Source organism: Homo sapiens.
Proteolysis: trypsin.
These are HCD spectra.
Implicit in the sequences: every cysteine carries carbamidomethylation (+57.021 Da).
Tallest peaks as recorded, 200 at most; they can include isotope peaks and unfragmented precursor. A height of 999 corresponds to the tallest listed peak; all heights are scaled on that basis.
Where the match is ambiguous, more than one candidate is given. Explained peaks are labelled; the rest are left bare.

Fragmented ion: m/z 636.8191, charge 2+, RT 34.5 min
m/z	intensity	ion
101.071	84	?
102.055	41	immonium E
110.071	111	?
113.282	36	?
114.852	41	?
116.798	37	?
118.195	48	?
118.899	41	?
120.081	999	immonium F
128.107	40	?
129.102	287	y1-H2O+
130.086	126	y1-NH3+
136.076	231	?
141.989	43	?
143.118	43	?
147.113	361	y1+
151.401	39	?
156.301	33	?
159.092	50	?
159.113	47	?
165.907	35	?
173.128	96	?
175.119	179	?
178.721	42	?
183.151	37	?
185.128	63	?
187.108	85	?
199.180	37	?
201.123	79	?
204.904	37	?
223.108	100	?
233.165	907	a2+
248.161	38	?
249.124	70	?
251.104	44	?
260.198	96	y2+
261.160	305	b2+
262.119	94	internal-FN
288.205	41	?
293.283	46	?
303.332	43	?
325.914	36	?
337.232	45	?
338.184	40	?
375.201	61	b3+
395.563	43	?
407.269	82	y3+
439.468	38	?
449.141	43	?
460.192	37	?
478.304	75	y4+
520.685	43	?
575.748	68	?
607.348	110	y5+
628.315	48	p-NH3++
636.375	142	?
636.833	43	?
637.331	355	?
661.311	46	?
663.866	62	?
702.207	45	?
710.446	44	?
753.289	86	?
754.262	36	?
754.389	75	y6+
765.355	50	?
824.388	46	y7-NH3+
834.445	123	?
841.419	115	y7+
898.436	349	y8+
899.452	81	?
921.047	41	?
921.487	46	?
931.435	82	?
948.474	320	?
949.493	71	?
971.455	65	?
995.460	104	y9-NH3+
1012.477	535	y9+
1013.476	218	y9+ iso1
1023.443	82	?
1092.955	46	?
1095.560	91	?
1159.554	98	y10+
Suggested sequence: LFNGSM(+15.99)EAFIK (99%)
Modified residues: oxidation on M6
Backbone bonds with an ion: 10 of 10
Measured neutral mass: 1271.624 Da